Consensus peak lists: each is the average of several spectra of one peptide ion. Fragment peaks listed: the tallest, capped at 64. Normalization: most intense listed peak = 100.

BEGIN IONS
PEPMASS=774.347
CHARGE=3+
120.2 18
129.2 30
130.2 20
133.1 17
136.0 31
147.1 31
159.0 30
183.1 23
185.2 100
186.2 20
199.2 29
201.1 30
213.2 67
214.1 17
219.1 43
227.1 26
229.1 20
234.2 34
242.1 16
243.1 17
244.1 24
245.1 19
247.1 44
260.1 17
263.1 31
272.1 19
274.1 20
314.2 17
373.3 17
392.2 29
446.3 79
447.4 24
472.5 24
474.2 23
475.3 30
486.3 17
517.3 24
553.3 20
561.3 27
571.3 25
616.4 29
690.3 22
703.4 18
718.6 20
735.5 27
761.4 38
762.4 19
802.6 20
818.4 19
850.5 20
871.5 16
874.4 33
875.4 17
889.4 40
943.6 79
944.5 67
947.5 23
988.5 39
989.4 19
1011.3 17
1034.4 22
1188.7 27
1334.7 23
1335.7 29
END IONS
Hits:
1. LC(cam)DQVSDAVLDAC(cam)LAEDPDSK (confidence 99%)
Molecular formula: C94H153N25O39S2
Theoretical neutral mass: 2320.0199 Da
Order not shown by the fragments: L1-C2, D3-Q4, L10-D11, P18-D19
Marked peaks: 129.2 = y1-H2O, 147.1 = y1, 234.2 = y2, 274.1 = b2, 446.3 = y4, 447.4 = y4 13C, 517.3 = b4, 553.3 = y10++, 561.3 = y5, 616.4 = b5, 690.3 = y6, 703.4 = b6, 761.4 = y7, 762.4 = y7 13C, 818.4 = b7, 874.4 = y8, 875.4 = y8 13C, 889.4 = b8, 988.5 = b9, 989.4 = b9 13C, 1034.4 = y9

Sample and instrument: The sample was sourced from Zea mays. The technique used to fragment the peptides was HCD. Fragment tolerance: 0.5 m/z.